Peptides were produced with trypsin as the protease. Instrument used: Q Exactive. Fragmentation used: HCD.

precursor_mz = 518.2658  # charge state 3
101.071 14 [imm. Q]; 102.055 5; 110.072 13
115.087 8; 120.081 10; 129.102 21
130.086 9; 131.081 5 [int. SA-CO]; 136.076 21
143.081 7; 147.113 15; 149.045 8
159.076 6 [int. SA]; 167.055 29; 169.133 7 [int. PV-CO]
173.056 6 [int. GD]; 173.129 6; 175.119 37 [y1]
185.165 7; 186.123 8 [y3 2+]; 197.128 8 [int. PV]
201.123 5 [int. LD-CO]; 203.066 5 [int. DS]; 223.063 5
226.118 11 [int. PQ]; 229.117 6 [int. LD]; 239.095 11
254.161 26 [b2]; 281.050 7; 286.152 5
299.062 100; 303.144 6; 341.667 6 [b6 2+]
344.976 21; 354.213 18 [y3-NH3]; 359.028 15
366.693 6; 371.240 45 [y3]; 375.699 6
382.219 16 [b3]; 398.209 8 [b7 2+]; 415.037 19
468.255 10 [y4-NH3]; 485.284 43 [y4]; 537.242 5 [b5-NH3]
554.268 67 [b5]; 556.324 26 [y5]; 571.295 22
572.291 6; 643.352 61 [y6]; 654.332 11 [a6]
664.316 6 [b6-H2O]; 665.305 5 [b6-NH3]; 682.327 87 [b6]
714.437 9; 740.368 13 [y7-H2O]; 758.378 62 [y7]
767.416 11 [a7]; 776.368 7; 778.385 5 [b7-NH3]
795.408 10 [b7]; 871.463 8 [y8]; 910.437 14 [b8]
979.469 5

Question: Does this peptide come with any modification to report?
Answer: No reportable modification.

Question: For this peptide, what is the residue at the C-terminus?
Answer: R, arginine.

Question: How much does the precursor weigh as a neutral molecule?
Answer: (m/z − 1.00728) × 3 = 1551.776 Da.

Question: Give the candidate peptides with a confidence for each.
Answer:
  RPQGDQLDSANPVR 0.99

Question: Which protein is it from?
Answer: Transcription elongation factor SPT6 (Spt6, Q9W420), residues 1180 to 1193; number of other genes with the same peptide: 1.